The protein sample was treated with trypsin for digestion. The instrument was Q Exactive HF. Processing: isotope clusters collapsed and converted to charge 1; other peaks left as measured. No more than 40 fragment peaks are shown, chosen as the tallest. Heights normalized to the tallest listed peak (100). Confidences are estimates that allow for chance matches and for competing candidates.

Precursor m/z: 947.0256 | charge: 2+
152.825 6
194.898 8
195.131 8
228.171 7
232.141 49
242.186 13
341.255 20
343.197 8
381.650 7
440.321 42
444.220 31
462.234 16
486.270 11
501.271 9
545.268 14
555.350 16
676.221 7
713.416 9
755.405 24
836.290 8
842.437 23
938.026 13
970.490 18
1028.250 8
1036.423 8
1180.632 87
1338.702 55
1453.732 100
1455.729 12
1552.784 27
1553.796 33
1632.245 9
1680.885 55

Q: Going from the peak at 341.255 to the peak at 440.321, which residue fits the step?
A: Taking the difference yields 99.066, in agreement with valine (V), residue mass 99.068.

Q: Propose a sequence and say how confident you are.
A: VLKVN[+0.9840]GTPIQSPITPDGR - almost certain, 99%

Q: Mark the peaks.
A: 228.171 = KV internal; 232.141 = y(2); 242.186 = LK internal; 341.255 = b(3); 343.197 = KVN[+0.9840] internal; 440.321 = b(4); 444.220 = y(4); 545.268 = y(5); 555.350 = b(5); 713.416 = b(7); 755.405 = y(7); 842.437 = y(8); 938.026 = p-18^2; 970.490 = y(9); 1180.632 = y(11); 1338.702 = y(13); 1453.732 = y(14); 1552.784 = y(15); 1553.796 = y(15) M+1; 1680.885 = y(16)

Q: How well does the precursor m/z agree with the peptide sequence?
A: m/z calculated: 947.0256. Resulting error: 0.0 ppm.

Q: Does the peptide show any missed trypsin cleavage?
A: Yes: after K3 (1 in all).